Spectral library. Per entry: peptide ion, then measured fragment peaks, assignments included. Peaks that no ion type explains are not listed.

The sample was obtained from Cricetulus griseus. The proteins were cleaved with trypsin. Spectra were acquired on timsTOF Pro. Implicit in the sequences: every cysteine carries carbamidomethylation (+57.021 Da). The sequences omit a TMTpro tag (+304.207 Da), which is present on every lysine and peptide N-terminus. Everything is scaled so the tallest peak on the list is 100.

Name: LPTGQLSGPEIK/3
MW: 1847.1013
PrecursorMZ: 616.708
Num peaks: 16
305.216 11 cleaved tag
390.305 19 a(1)
418.298 100 b(1)
451.320 46 y(1)
564.402 35 y(2)
588.401 7 a(3)
598.386 6 b(3)-H2O
655.408 5 b(4)-H2O
673.418 32 b(4)
675.433 13 y(3)-H2O
693.445 27 y(3)
773.481 20 a(5)
790.495 20 y(4)
801.476 46 b(5)
847.518 14 y(5)
934.552 10 y(6)
Reliability: 0.99

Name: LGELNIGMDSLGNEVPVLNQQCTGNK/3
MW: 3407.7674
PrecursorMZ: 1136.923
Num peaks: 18
418.297 5 b(1)
565.361 7 y(2)
622.383 9 y(3)
717.446 6 b(4)
723.427 13 y(4)
831.491 14 b(5)
883.462 13 y(5)
944.570 24 b(6)
1001.588 6 b(7)
1011.522 4 y(6)
1132.622 8 b(8)
1253.626 9 y(8)
1334.704 12 b(10)
1366.721 13 y(9)
1429.761 8 b(11)-H2O
1562.828 100 y(11)
1747.882 92 b(14)
1846.929 8 b(15)
Reliability: 0.99